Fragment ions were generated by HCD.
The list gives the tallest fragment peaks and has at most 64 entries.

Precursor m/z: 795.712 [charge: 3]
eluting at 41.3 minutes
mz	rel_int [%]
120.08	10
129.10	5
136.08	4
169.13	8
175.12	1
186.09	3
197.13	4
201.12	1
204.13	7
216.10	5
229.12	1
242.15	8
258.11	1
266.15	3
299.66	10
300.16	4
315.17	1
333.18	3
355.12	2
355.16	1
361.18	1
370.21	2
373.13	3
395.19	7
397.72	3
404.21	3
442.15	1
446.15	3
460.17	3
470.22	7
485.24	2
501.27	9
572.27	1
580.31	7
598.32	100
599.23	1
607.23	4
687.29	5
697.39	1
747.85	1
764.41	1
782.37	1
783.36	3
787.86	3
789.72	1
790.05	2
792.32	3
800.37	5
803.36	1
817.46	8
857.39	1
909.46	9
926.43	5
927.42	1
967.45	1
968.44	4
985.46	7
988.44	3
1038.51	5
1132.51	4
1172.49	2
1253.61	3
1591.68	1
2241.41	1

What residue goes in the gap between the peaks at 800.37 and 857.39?
Between the peaks lies a gap of 57.02, matching glycine (G), for which the residue mass is 57.02.

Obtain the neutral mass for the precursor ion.
2384.114 Da, obtained as 3 × (m/z − 1.00728).

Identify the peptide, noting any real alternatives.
{"LQQDSDLGQFSQEDPVPPAEGK": 0.99}

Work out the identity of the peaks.
204.13 (y2), 333.18 (y3), 404.21 (y4), 501.27 (y5), 598.32 (y6), 299.66 (y6 2+), 697.39 (y7), 397.72 (y8 2+), 909.46 (y9), 1038.51 (y10), 1253.61 (y12), 242.15 (b2), 370.21 (b3), 485.24 (b4), 572.27 (b5), 687.29 (b6), 800.37 (b7), 857.39 (b8), 985.46 (b9), 1132.51 (b10), 1591.68 (b14), 129.10 (y1-H2O), 315.17 (y3-H2O), 580.31 (y6-H2O), 782.37 (b7-H2O), 783.36 (b7-NH3), 967.45 (b9-H2O), 968.44 (b9-NH3), 789.72 (precursor-H2O 3+), 169.13 (int PV-CO), 186.09 (int GQ), 197.13 (int PV), 201.12 (int DL-CO), 216.10 (int SQ), 229.12 (int DL), 258.11 (int QE), 266.15 (int PPA), 355.12 (int QED-H2O), 355.16 (int PAEG), 373.13 (int QED), 395.19 (int PPAE), 446.15 (int QDSD), 460.17 (int SQED), 120.08 (Imm-F), 790.05 (precursor-H2O 3+ M+1)

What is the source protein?
Protein TESPA1 (TESPA1, A2RU30), residues 330 to 351.

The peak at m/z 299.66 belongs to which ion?
The peak at m/z 299.66 is y6 2+: the last 6 residues (PPAEGK), charge 2+.

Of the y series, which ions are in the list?
y2, y3, y4, y5, y6, y7, y8, y9, y10 and y12.